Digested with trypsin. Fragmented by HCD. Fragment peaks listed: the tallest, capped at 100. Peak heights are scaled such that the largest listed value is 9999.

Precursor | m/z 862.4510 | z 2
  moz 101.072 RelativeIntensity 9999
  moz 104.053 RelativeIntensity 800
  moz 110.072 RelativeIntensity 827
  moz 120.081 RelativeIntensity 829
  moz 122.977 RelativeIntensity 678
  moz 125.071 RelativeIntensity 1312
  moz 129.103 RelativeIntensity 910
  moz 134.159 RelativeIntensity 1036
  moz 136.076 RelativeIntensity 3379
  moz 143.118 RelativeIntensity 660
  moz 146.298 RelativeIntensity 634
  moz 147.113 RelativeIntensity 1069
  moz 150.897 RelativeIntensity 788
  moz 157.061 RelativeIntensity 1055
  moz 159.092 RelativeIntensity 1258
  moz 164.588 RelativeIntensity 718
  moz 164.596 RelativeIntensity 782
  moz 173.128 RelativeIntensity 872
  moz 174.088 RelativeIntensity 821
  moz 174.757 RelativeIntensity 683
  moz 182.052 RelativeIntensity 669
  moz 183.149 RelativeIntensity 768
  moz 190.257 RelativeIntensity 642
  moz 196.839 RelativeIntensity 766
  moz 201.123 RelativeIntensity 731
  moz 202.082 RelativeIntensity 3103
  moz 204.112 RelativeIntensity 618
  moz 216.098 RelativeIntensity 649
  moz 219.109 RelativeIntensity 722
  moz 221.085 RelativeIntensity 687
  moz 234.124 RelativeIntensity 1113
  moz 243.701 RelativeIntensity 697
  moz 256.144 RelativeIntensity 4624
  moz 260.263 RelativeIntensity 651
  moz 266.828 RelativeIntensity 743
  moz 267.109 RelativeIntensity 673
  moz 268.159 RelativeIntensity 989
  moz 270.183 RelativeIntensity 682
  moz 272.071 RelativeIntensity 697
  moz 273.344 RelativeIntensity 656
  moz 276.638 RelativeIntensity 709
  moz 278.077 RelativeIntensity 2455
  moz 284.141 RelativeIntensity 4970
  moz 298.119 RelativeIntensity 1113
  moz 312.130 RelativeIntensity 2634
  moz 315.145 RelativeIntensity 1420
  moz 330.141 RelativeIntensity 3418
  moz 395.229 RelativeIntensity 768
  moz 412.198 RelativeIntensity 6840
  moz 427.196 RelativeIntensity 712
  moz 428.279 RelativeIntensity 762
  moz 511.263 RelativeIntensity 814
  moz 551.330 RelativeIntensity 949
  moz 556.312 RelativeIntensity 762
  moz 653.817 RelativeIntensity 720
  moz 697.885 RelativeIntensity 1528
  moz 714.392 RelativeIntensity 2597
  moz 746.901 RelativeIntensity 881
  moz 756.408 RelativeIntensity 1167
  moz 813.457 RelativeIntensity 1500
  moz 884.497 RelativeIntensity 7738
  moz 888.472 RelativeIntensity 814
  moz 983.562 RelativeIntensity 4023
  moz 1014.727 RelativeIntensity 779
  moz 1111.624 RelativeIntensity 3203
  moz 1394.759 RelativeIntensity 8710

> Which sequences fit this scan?
#1 NSQPWQVAVYRFTK: 0.99

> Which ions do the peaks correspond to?
ion	m/z
imm. Q	101.072
y11	1394.759
y7	884.497
internal QPW	412.198
internal PW	284.141
internal PW-CO	256.144
y8	983.562
b3	330.141
imm. Y	136.076
y9	1111.624
b2	202.082
b3-H2O	312.130
y5	714.392
y11(2+)	697.885
y6	813.457
internal WQ	315.145
imm. W	159.092
y1	147.113
y4	551.330
y1-H2O	129.103
imm. F	120.081
a2	174.088
internal PWQV	511.263
y3	395.229
y9(2+)	556.312
b4	427.196
internal VAV	270.183
internal SQ	216.098

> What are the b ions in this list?
b2, b3 and b4.

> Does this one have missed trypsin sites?
1, after R11.

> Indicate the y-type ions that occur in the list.
y1, y3, y4, y5, y6, y7, y8, y9 and y11.